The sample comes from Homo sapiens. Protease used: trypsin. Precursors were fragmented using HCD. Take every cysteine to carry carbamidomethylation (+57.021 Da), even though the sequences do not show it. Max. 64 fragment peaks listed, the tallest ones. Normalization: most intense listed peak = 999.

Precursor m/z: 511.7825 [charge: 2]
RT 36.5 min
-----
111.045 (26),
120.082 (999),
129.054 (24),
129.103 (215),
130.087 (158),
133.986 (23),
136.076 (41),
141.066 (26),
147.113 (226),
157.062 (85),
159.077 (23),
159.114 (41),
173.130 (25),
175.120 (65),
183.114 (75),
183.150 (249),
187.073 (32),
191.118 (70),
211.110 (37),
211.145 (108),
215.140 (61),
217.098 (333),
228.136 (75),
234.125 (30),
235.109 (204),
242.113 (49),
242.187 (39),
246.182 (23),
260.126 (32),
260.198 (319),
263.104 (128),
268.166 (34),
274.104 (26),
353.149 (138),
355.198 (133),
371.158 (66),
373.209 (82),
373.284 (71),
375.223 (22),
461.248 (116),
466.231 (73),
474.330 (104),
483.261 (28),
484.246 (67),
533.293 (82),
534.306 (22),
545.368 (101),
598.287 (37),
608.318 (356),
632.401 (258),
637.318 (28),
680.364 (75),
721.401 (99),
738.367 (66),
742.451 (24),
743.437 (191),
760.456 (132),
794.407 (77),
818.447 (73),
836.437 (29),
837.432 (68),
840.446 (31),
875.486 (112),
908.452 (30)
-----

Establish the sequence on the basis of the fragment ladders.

Converting the precursor at m/z 511.7825 (2+) to neutral mass gives 1021.550 Da.

y series, C-terminal end first, starting from the mass of water plus a proton (19.018):
y1 147.113: +128.095 = K
y2 260.198: +113.085 = L/I
y3 373.284: +113.086 = L/I
y4 474.330: +101.046 = T
y5 545.368: +71.038 = A
y6 632.401: +87.033 = S
y7 760.456: +128.055 = Q
y8 875.486: +115.030 = a gap consistent with D
From the last y ion to the intact peptide (MH+): 147.07 = F

These steps get as far as F[gap 115.030]QSATLLK, leaving the gaps open. Mass does not tell L from I, so L stands for either.

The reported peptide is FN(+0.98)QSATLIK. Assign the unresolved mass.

N(+0.98) weighs 115.027, for the gap of 115.030.
Total: 1021.544 Da calculated, 1021.550 Da from the precursor.

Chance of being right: 99%
Peak identities: 147.113 is y1 | 260.198 is y2 | 373.284 is y3 | 474.330 is y4 | 545.368 is y5 | 632.401 is y6 | 760.456 is y7 | 875.486 is y8 | 263.104 is b2 | 129.103 is y1-H2O | 130.087 is y1-NH3 | 242.187 is y2-H2O | 742.451 is y7-H2O | 743.437 is y7-NH3 | 235.109 is a2 | 141.066 is int. SA-H2O | 159.077 is int. SA | 215.140 is int. TL | 242.113 is int. SAT-H2O | 260.126 is int. SAT | 373.209 is int. SATL | 120.082 is imm F